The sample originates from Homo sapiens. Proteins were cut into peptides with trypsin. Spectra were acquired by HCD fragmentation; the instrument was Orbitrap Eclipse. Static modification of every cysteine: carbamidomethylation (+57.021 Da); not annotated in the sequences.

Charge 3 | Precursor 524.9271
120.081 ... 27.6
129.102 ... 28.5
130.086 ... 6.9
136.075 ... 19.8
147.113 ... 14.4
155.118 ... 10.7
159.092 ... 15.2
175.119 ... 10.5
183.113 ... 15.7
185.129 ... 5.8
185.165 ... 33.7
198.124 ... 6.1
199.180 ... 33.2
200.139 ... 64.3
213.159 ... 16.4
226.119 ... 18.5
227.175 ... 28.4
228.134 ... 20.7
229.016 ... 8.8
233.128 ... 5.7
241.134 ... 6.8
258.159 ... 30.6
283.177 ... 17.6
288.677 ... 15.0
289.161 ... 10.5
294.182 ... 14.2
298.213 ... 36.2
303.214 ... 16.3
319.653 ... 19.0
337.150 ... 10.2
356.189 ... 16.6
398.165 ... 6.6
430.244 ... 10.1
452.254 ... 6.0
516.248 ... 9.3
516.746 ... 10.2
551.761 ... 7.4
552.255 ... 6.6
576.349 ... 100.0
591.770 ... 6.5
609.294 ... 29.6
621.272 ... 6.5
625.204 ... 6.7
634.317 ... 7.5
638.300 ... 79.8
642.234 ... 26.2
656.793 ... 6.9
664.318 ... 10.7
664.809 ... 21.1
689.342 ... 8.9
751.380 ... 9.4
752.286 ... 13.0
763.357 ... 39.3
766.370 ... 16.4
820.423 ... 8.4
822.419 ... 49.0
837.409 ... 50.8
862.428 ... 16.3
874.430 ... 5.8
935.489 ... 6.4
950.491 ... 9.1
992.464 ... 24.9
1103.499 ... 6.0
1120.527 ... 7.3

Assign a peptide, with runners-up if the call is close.
NLQPQGDEDPGKFK (99%)

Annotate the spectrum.
576.35 = y(5); 200.14 = a(2); 609.29 = y(11)++; 129.10 = y(1)-H2O; 120.08 = F immonium; 642.23 = int PQGDED; 992.46 = y(9); 664.81 = y(12)-NH3++; 228.13 = b(2); 283.18 = int PGK; 356.19 = b(3); 288.68 = y(5)++; 147.11 = y(1); 294.18 = y(2); 664.32 = y(12)-H2O++; 430.24 = int PGKF; 820.42 = y(7); 551.76 = y(10)-H2O++; 1120.53 = y(10); 130.09 = y(1)-NH3; 552.26 = y(10)-NH3++; 398.17 = int PQGD; 1103.50 = y(10)-NH3
Further peaks fit a co-eluting peptide: IIALPHDNR, charge 2, m/z 524.80; its peaks: 175.12 = y(1); 227.18 = b(2); 289.16 = y(2); 298.21 = b(3); 638.30 = y(5); 751.38 = y(6); 822.42 = y(7)